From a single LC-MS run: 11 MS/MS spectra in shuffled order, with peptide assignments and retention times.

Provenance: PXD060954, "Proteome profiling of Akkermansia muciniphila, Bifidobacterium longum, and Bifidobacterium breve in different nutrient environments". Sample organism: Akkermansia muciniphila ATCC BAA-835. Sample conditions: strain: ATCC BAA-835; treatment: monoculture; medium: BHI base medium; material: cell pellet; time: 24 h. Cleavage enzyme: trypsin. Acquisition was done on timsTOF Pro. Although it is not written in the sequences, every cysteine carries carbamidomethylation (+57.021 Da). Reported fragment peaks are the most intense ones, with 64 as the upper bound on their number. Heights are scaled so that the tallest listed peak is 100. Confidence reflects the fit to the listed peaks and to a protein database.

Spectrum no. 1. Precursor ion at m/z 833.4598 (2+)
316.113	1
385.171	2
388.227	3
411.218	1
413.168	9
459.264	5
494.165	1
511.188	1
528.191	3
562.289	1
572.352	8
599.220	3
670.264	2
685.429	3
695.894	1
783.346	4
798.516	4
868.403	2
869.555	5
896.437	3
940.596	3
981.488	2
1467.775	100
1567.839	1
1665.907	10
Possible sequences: {"VVPDAEDAALLLANVR": "99%"}
Assigned peaks: [(316.113, "int. DAE"), (388.227, "y3"), (411.218, "b4"), (413.168, "int. PDAE"), (459.264, "y4"), (528.191, "int. PDAED"), (572.352, "y5"), (685.429, "y6"), (798.516, "y7"), (868.403, "b9"), (869.555, "y8"), (940.596, "y9"), (981.488, "b10"), (1467.775, "y14"), (1665.907, "parent")]
Elution time: 23.4 minutes

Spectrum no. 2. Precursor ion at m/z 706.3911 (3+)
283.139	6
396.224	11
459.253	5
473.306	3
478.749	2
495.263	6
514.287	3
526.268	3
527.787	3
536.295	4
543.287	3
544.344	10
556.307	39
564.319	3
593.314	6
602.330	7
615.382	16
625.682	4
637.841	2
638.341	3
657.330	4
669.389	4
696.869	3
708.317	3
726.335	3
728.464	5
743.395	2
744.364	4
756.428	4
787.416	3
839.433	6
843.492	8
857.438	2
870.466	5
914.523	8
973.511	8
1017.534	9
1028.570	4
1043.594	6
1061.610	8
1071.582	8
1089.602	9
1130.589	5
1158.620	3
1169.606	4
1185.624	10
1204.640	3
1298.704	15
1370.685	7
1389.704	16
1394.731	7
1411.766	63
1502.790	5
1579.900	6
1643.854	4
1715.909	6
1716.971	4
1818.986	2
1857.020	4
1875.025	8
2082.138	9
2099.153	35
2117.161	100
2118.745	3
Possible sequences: {"ELGTHKPLNVNADLAAAALAK": "99%"}
Assigned peaks: [(473.306, "y5"), (536.295, "b10-H2O++"), (544.344, "y6"), (564.319, "y12++"), (593.314, "b11-H2O++"), (602.330, "b11++"), (615.382, "y7"), (625.682, "y19+++"), (637.841, "b12++"), (638.341, "b12++ iso1"), (728.464, "y8"), (743.395, "b14-NH3++"), (787.416, "b15++"), (843.492, "y9"), (914.523, "y10"), (973.511, "b9-NH3"), (1028.570, "y11"), (1061.610, "a10"), (1071.582, "b10-H2O"), (1089.602, "b10"), (1185.624, "b11-H2O"), (1389.704, "b13"), (1502.790, "b14"), (1579.900, "y16"), (1715.909, "b17"), (1716.971, "y17"), (1857.020, "y19-H2O"), (1875.025, "y19"), (2117.161, "parent")]
Probable second peptide in the scan: NPALFNSLPPSQK (2+), giving b3 283.139, b4 396.224, y4 459.253, b5 543.287, y5 556.307, b6 657.330, y6 669.389, b7 744.364, y8 870.466, y9 1017.534, y12 1298.704
Elution time: 16.8 minutes

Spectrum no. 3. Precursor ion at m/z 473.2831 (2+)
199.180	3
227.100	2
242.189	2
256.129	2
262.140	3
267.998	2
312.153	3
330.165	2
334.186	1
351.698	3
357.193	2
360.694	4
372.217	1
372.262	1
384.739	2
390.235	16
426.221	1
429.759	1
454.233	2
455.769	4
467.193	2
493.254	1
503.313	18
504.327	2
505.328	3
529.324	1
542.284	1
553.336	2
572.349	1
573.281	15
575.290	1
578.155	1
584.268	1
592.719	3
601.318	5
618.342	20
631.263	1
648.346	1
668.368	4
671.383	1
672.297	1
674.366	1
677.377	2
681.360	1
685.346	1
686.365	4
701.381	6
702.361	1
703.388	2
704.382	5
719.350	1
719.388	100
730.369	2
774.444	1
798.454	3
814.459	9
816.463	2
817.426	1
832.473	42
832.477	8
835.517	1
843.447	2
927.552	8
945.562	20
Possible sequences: {"ILTDLKDK": "99%"}
Assigned peaks: [(199.180, "a2"), (262.140, "y2"), (312.153, "int. LTD-H2O"), (330.165, "int. LTD"), (390.235, "y3"), (503.313, "y4"), (601.318, "y5-NH3"), (618.342, "y5"), (701.381, "y6-H2O"), (702.361, "y6-NH3"), (719.388, "y6"), (814.459, "y7-H2O"), (832.477, "y7"), (945.562, "parent")]
Elution time: 10.2 minutes

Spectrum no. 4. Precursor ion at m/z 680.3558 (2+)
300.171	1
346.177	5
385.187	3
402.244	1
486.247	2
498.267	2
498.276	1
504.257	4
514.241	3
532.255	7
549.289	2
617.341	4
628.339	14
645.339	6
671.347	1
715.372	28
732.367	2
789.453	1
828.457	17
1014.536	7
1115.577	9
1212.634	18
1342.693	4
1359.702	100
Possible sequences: {"FPTWLSPEQVR": "99%"}
Assigned peaks: [(300.171, "int. WL"), (346.177, "b3"), (385.187, "int. PTW"), (402.244, "y3"), (498.267, "int. PTWL"), (504.257, "a4"), (514.241, "b4-H2O"), (532.255, "b4"), (549.289, "y9-H2O++"), (617.341, "a5"), (628.339, "y5"), (645.339, "b5"), (671.347, "parent-H2O++"), (715.372, "y6"), (732.367, "b6"), (828.457, "y7"), (1014.536, "y8"), (1115.577, "y9"), (1212.634, "y10"), (1359.702, "parent")]
Elution time: 20.6 minutes

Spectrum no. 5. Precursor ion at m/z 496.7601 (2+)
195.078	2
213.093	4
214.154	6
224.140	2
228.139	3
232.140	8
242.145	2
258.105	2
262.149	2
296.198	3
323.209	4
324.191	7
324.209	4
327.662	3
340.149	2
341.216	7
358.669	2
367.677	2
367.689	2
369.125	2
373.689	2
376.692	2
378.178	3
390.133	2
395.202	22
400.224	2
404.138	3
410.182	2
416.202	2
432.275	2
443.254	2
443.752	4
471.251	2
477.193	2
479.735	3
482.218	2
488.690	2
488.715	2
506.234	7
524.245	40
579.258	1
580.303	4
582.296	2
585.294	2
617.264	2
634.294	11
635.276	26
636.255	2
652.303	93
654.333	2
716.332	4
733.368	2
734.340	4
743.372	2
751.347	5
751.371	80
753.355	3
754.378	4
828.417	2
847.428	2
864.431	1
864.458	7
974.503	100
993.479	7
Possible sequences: {"QLVQEYGR": "99%"}
Assigned peaks: [(214.154, "a2"), (224.140, "b2-H2O"), (232.140, "y2"), (242.145, "b2"), (258.105, "int. QE"), (323.209, "b3-H2O"), (324.191, "b3-NH3"), (341.216, "b3"), (367.677, "y6-NH3++"), (378.178, "y3-NH3"), (395.202, "y3"), (506.234, "y4-H2O"), (524.245, "y4"), (580.303, "b5-H2O"), (634.294, "y5-H2O"), (635.276, "y5-NH3"), (652.303, "y5"), (733.368, "y6-H2O"), (734.340, "y6-NH3"), (743.372, "b6-H2O"), (751.371, "y6"), (847.428, "y7-NH3"), (864.458, "y7")]
Elution time: 10.2 minutes

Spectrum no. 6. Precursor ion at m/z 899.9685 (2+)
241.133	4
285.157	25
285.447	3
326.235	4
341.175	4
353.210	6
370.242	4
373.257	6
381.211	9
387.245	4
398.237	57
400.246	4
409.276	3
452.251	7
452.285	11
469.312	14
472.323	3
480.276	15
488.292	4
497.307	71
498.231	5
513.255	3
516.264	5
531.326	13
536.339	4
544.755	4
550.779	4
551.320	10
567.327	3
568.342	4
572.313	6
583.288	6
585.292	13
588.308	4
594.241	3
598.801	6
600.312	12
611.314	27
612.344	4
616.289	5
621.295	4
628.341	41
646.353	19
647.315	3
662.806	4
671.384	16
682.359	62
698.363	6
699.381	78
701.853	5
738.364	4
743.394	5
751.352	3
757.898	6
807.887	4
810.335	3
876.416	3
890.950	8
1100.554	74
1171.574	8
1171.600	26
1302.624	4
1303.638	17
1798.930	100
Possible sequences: {"NGLLVMAPEEVDSAVVR": "99%"}
Assigned peaks: [(285.157, "b3"), (370.242, "a4"), (373.257, "y3"), (381.211, "b4-NH3"), (398.237, "b4"), (469.312, "a5"), (480.276, "b5-NH3"), (497.307, "b5"), (531.326, "y5"), (550.779, "y10++"), (611.314, "b6-NH3"), (628.341, "b6"), (646.353, "y6"), (682.359, "b7-NH3"), (699.381, "b7"), (757.898, "y14++"), (890.950, "parent-H2O++"), (1100.554, "y10"), (1171.600, "y11"), (1302.624, "y12"), (1798.930, "parent")]
Elution time: 21.5 minutes

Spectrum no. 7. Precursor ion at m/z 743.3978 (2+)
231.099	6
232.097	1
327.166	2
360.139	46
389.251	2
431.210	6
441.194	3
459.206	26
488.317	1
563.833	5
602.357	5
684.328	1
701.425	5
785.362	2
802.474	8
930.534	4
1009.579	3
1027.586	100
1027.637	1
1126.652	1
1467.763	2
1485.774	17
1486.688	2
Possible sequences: {"TEEVPQTVNVITR": "99%"}
Assigned peaks: [(231.099, "b2"), (327.166, "int. PQT"), (360.139, "b3"), (389.251, "y3"), (431.210, "a4"), (441.194, "b4-H2O"), (459.206, "b4"), (488.317, "y4"), (563.833, "y10++"), (602.357, "y5"), (684.328, "b6"), (701.425, "y6"), (785.362, "b7"), (802.474, "y7"), (930.534, "y8"), (1009.579, "y9-H2O"), (1027.586, "y9"), (1126.652, "y10")]
Elution time: 15.1 minutes

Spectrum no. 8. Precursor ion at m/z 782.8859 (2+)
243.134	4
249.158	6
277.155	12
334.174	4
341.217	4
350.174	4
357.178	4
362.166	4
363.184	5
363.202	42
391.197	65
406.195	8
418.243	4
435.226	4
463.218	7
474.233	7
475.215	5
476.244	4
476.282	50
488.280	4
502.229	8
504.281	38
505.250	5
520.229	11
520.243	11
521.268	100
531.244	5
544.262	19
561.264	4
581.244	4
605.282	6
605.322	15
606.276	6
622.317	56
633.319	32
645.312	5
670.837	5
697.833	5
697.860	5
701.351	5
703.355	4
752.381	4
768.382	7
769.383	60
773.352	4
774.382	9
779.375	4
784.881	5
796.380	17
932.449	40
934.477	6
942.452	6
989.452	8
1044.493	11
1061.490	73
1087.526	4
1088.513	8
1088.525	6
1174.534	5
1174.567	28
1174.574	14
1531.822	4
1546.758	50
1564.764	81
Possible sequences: {"GLGYIEYFTPNYK": "99%"}
Assigned peaks: [(243.134, "int. IE"), (249.158, "int. YI-CO"), (277.155, "int. YI"), (334.174, "int. LGY"), (363.202, "a4"), (391.197, "b4"), (406.195, "int. YIE"), (463.218, "int. GYIE"), (476.282, "a5"), (504.281, "b5"), (521.268, "y4"), (531.244, "y8++"), (605.282, "y5-NH3"), (605.322, "a6"), (622.317, "y5"), (633.319, "b6"), (697.833, "y11++"), (769.383, "y6"), (774.382, "parent-NH3++"), (796.380, "b7"), (932.449, "y7"), (1044.493, "b9"), (1061.490, "y8"), (1174.574, "y9"), (1564.764, "parent")]
Elution time: 21.2 minutes

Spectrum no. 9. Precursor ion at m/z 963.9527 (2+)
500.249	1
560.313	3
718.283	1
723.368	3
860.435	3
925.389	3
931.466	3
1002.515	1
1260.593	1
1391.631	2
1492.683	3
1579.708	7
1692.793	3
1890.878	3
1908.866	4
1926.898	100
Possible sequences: {"SFISTMEEAAHYNSLAR": "99%"}
Assigned peaks: [(560.313, "y5"), (723.368, "y6"), (860.435, "y7"), (925.389, "b8"), (931.466, "y8"), (1002.515, "y9"), (1260.593, "y11"), (1391.631, "y12"), (1492.683, "y13"), (1579.708, "y14"), (1692.793, "y15"), (1926.898, "parent")]
Elution time: 20.4 minutes

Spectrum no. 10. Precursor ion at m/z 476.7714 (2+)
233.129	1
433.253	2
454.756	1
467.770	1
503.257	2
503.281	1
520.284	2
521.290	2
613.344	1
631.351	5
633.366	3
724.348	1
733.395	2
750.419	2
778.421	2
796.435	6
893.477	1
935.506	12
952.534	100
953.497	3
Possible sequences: {"RYLPTFR": "99%"}
Assigned peaks: [(433.253, "b3"), (467.770, "parent-H2O++"), (503.257, "y4-NH3"), (520.284, "y4"), (613.344, "b5-H2O"), (631.351, "b5"), (633.366, "y5"), (750.419, "a6"), (778.421, "b6"), (796.435, "y6"), (952.534, "parent")]
Elution time: 13.1 minutes

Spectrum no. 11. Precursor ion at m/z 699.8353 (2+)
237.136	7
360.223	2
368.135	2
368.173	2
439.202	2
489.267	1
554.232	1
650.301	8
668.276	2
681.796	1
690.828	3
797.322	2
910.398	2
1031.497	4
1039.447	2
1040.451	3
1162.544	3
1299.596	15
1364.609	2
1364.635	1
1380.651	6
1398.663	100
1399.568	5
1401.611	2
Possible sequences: {"VHMADNELEVNK": "99%"}
Assigned peaks: [(237.136, "b2"), (360.223, "y3"), (368.173, "b3"), (489.267, "y4"), (554.232, "b5"), (650.301, "y11++"), (668.276, "b6"), (690.828, "parent-H2O++"), (797.322, "b7"), (910.398, "b8"), (1031.497, "y9"), (1039.447, "b9"), (1162.544, "y10"), (1299.596, "y11"), (1398.663, "parent")]
Elution time: 10.9 minutes